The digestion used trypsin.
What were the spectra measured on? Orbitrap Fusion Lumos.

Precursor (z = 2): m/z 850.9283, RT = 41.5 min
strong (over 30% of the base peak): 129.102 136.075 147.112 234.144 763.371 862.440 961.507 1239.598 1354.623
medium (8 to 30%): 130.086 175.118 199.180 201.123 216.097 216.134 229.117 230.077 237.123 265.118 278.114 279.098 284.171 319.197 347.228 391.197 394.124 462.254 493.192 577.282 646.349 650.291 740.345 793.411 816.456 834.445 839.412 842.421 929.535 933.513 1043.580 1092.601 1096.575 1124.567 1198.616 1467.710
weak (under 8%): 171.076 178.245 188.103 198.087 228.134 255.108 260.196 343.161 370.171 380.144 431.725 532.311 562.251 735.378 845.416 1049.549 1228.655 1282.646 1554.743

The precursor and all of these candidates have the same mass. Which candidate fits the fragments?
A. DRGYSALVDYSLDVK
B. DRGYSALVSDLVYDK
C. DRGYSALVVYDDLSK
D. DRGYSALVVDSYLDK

Answer: C (DRGYSALVVYDDLSK). Matching b and y ions: 8 for A, 8 for B, 18 for C and 10 for D.

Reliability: 99%
Assigned peaks: 1354.623 = b12, 862.440 = b8, 234.144 = y2, 961.507 = b9, 129.102 = y1-H2O, 147.112 = y1, 1239.598 = b11, 763.371 = b7, 136.075 = imm Y, 394.124 = int(YDD), 347.228 = y3, 933.513 = a9, 793.411 = y14^2, 130.086 = y1-NH3, 740.345 = y6, 839.412 = y7, 462.254 = y4, 577.282 = y5, 834.445 = a8, 1467.710 = b13, 1096.575 = a10, 650.291 = b6, 1124.567 = b10, 842.421 = p-NH3^2, 493.192 = int(VYDD), 216.134 = y2-H2O, 201.123 = int(LS), 279.098 = int(YD), 229.117 = int(DL), 431.725 = b8^2, 735.378 = a7, 1554.743 = b14, 845.416 = b8-NH3, 255.108 = b2-NH3